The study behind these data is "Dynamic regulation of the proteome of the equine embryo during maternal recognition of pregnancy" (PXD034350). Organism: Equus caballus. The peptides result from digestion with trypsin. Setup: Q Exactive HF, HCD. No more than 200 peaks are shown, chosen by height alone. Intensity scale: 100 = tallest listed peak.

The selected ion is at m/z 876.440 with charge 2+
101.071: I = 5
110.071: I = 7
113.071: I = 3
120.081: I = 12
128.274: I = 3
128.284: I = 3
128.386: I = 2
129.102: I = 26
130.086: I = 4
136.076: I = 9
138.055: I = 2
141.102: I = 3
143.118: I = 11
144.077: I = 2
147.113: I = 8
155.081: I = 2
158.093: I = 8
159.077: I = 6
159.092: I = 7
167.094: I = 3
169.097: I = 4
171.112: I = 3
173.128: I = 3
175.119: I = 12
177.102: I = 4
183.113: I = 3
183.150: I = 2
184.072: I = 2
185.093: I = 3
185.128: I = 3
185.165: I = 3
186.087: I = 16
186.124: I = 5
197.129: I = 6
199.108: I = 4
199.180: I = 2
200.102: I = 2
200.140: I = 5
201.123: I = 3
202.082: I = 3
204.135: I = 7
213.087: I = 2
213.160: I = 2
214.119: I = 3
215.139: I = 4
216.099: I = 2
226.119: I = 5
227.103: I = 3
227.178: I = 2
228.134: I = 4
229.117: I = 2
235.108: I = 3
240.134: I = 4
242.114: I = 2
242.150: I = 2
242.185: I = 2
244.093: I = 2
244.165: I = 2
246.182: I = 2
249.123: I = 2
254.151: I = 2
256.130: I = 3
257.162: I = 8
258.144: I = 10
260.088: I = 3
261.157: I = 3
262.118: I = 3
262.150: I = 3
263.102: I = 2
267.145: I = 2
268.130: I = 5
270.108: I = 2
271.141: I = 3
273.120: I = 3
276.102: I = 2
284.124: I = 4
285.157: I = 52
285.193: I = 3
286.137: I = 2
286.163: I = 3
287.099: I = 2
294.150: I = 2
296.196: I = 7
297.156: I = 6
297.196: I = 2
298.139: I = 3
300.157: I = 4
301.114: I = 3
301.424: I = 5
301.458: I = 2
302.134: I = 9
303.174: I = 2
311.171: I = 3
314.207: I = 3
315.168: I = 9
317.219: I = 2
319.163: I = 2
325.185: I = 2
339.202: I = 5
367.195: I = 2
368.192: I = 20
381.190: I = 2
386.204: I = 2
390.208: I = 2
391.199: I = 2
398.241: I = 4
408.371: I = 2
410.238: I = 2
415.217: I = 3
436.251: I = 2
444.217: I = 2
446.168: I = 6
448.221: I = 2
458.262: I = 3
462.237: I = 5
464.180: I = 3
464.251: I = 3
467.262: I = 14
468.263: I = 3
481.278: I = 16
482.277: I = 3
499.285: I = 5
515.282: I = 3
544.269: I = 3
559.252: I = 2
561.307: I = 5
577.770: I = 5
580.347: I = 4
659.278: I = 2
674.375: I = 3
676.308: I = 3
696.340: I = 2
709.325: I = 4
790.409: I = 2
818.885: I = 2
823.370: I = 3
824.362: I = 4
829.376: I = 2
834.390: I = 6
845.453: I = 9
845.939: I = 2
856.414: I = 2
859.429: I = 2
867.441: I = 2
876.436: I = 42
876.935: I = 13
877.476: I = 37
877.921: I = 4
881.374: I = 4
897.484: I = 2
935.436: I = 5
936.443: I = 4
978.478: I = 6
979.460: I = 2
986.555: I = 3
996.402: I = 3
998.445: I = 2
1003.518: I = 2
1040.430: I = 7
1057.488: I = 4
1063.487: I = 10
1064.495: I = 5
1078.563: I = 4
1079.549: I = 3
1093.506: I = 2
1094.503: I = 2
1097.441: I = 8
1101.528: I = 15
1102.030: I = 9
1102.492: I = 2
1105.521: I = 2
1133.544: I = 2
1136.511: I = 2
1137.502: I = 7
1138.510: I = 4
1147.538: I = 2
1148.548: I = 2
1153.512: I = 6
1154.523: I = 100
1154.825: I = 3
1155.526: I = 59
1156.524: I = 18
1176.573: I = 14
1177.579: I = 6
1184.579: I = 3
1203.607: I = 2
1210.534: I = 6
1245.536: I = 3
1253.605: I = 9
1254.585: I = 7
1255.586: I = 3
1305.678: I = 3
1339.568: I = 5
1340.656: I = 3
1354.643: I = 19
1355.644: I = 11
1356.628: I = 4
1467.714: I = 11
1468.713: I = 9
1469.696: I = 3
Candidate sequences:
1. NAVITVPAYFND[Carbamidomethyl]SQR (likely, 70%)
2. another sequence or form (long shot, 30%)
Precursor neutral mass: 1750.865 Da
Assigned peaks: 175.119 (y1 +R), 303.174 (y2 +Q), 390.208 (y3 +S), 676.308 (y5 +ND[Carbamidomethyl]), 823.370 (y6 +F), 1057.488 (y8 +AY), 1154.523 (y9 +P), 577.770 (y9 2+), 1253.605 (y10 +V), 1354.643 (y11 +T), 1467.714 (y12 +I), 186.087 (b2 +NA), 285.157 (b3 +V), 398.241 (b4 +I), 499.285 (b5 +T), 659.278 (y5-NH3), 1040.430 (y8-NH3), 1136.511 (y9-H2O), 1137.502 (y9-NH3), 267.145 (b3-H2O), 268.130 (b3-NH3), 481.278 (b5-H2O), 580.347 (b6-H2O), 158.093 (a2), 257.162 (a3), 867.441 (p-H2O 2+), 876.436 (p 2+), 141.102 (int PA-CO), 143.118 (int AV-CO), 169.097 (int PA), 171.112 (int AV), 173.128 (int TV-CO), 183.113 (int TV-H2O), 185.165 (int VI-CO), 197.129 (int VP), 201.123 (int TV), 213.160 (int VI), 215.139 (int IT), 216.099 (int SQ), 235.108 (int AY), 260.088 (int D[Carbamidomethyl]S), 262.118 (int FN), 287.099 (int ND[Carbamidomethyl]), 296.196 (int VIT-H2O), 314.207 (int VIT), 101.071 (imm(Q)), 120.081 (imm(F)), 136.076 (imm(Y)), 286.163 (b3 M+1), 482.277 (b5-H2O M+1), 876.935 (p 2+ M+1), 1138.510 (y9-NH3 M+1), 1155.526 (y9 M+1), 1156.524 (y9 M+2), 1355.644 (y11 M+1), 1468.713 (y12 M+1)